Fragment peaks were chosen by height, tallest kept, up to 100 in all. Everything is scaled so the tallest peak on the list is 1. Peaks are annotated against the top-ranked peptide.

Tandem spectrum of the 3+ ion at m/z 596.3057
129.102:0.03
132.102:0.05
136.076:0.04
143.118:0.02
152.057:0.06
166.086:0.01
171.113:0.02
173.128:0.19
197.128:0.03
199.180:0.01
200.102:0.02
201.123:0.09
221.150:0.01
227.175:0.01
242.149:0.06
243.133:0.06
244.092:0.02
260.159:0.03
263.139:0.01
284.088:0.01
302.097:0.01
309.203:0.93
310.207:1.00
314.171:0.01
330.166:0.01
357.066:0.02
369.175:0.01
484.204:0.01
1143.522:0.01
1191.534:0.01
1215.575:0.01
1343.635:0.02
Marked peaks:
- y1, 132.10
- y2, 260.16
- b2, 201.12
- b3, 330.17
- b11, 1215.58
- b12, 1343.64
- y2-18, 242.15
- y2-17, 243.13
- y3-17, 314.17
- b4-18, 369.18
- b5-18, 484.20
- a2, 173.13
Suggested sequence: SLEGDLEDLKDQIAQL, 90%
Molecular formula: C76H127N19O30
Monoisotopic mass: 1785.8996 Da
Mass error: -2.4 ppm
Share of listed intensity explained: 19%
Backbone bonds with an ion: 6 of 15
Taxon: Mus musculus
Peptide ends: one end was not made by the enzyme
Stretches of unproven order: S1-L2, G4-D11, I13-A14

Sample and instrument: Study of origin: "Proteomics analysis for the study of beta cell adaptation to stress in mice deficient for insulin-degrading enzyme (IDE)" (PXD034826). This sample is of Mus musculus origin. Experimental condition: strain: NOD; material: pancreatic islets. The peptides result from digestion with trypsin. Acquisition instrument: timsTOF. Fragments with a clear isotope pattern were recalculated as singly charged ions.